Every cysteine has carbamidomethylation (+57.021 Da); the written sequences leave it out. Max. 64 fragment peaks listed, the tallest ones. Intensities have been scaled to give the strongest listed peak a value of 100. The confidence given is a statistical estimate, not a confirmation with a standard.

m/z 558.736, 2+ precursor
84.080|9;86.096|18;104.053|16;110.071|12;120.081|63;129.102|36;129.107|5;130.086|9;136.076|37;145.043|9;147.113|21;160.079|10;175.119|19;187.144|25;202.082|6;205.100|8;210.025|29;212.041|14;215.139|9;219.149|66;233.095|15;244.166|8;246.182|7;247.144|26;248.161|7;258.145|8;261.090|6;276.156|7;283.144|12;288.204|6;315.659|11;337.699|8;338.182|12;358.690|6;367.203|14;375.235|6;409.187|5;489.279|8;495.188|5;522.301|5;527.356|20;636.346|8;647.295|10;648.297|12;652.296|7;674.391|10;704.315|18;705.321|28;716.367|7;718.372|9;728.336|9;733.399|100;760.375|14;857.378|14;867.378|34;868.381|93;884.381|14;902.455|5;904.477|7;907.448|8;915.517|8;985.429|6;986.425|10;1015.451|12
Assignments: 147.113 y(1) +K, 276.156 y(2) +E, 652.296 y(5) +NFD, 884.381 y(7) +TM, 985.429 y(8) +T, 233.095 b(2) +MT, 129.102 y(1)-H2O, 130.086 y(1)-NH3, 258.145 y(2)-H2O, 205.100 a(2), 84.080 Imm-K-NH3, 104.053 Imm-M, 120.081 Imm-F
Best hit: MTTMNFDEK
Estimated confidence: secure
Other contenders: -
Monoisotopic mass: 1115.4627 Da
Bond coverage: 5 of 8
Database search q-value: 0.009
Precursor neutral mass: 1115.457 Da
Order not shown by the fragments: T3-M4, N5-D7

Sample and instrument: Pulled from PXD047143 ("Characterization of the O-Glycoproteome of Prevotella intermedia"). Taxonomy: Prevotella intermedia ATCC 25611 = DSM 20706. Proteins were proteolysed with trypsin. Data were collected on Orbitrap Fusion Lumos.